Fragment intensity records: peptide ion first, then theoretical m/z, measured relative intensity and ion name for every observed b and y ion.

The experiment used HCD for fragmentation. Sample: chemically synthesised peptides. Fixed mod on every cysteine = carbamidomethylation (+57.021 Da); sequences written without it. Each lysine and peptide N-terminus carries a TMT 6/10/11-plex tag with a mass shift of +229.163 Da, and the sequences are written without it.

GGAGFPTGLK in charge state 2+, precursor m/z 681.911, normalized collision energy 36
287.1917 10 b1
344.2131 11 b2
372.7445 2 y5 2+
376.2757 46 y1
415.2502 18 b3
472.2717 38 b4
489.3598 8 y2
546.3813 23 y3
619.3401 74 b5
647.4290 9 y4
716.3929 3 b6
744.4817 100 y5
817.4406 10 b7
874.4620 14 b8
891.5501 9 y6
948.5716 14 y7
987.5461 14 b9
1019.6087 6 y8
1076.6301 6 y9

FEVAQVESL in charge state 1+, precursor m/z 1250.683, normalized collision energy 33
219.1339 2 y2
377.2386 22 b1
506.2812 87 b2
605.3496 72 b3
676.3867 71 b4
804.4453 100 b5
903.5137 42 b6
1032.5563 30 b7
1119.5884 10 b8

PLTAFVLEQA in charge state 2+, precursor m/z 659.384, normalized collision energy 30
218.1135 21 y2
347.1561 4 y3
440.3070 2 b2
460.2402 2 y4
541.3547 5 b3
612.3918 26 b4
759.4603 71 b5
858.5287 100 b6
971.6127 43 b7
1100.6553 26 b8

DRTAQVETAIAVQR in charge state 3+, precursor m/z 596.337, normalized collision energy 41
175.1190 60 y1
251.1528 12 b2 2+
301.6766 5 b3 2+
303.1775 10 y2
337.1952 7 b4 2+
345.1971 9 b1
401.2245 32 b5 2+
402.2459 13 y3
450.7587 12 b6 2+
473.2831 44 y4
515.2800 37 b7 2+
565.8038 51 b8 2+
586.3671 27 y5
601.3223 100 b9 2+
643.8568 7 y12 2+
657.4042 31 y6
657.8644 35 b10 2+
673.3831 7 b4
693.3829 22 b11 2+
721.9073 9 y13 2+
758.4519 37 y7
801.4417 9 b5
806.9464 4 b13 2+
887.4945 24 y8
900.5101 2 b6
986.5629 9 y9
1029.5526 3 b7
1114.6215 3 y10
1130.6003 2 b8
1185.6586 4 y11
1201.6375 6 b9
1286.7063 3 y12
1385.7587 2 b11

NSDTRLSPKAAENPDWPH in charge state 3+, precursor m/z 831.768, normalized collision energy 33
156.0768 49 y1
253.1295 67 y2
344.2131 2 b1
402.2141 1 b5 2+
431.2452 1 b2
439.2088 6 y3
502.2721 1 b7 2+
546.2721 32 b3
651.2885 2 y5
729.4275 4 b9 2+
764.9460 6 b10 2+
800.4646 5 b11 2+
803.4209 2 b5
864.9859 14 b12 2+
922.0073 25 b13 2+
970.5337 3 b14 2+
974.5156 8 y15 2+
1003.5370 3 b7
1028.0472 100 b15 2+
1121.0868 13 b16 2+

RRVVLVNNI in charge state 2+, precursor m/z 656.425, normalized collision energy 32
246.1448 14 y2
360.1878 11 y3
370.7583 12 b4 2+
386.2713 15 b1
427.3003 21 b5 2+
476.8345 31 b6 2+
533.8560 55 b7 2+
542.3724 23 b2
572.3402 5 y5
590.8774 100 b8 2+
740.5093 5 b4
926.5782 10 y8
952.6617 5 b6

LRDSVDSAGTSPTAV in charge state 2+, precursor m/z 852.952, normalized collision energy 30
118.0863 2 y1
189.1234 9 y2
290.1711 7 y3
343.2543 3 b1
387.2238 100 y4
474.2558 20 y5
499.3554 2 b2
501.7745 3 b7 2+
537.2931 6 b8 2+
565.8038 9 b9 2+
575.3035 1 y6
614.3823 25 b3
616.3276 25 b10 2+
632.3250 3 y7
659.8436 78 b11 2+
701.4144 1 b4
703.3621 2 y8
708.3701 13 b12 2+
758.8939 95 b13 2+
790.3941 9 y9
794.4124 77 b14 2+
800.4828 5 b5
915.5097 41 b6
1002.5417 4 b7
1073.5789 10 b8
1091.5215 2 y12
1130.6003 7 b9
1231.6479 13 b10
1318.6801 38 b11
1362.6495 1 y14
1516.7805 1 b13

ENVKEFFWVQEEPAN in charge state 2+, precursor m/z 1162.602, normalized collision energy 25
204.0979 3 y2
301.1506 34 y3
359.2128 2 b1
430.1932 4 y4
559.2358 1 y5
572.3242 2 b3
676.8843 2 b7 2+
687.2944 7 y6
769.9240 7 b8 2+
786.3629 2 y7
819.4583 12 b9 2+
883.4875 15 b10 2+
929.5820 1 b4
948.0088 19 b11 2+
972.4421 2 y8
1012.5301 100 b12 2+
1058.6246 3 b5
1061.0565 5 b13 2+
1096.5751 15 b14 2+
1205.6930 2 b6
1352.7615 3 b7
1538.8408 2 b8
1637.9092 2 b9

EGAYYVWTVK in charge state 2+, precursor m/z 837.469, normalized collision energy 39
359.2128 39 b1
376.2757 92 y1
416.2343 30 b2
475.3441 43 y2
487.2714 67 b3
576.3918 55 y3
650.3347 78 b4
762.4711 62 y4
813.3980 100 b5
861.5396 24 y5
912.4664 70 b6
1024.6029 15 y6
1098.5458 17 b7
1187.6663 8 y7
1199.5934 12 b8
1258.7034 2 y8
1298.6619 5 b9
1315.7247 9 y9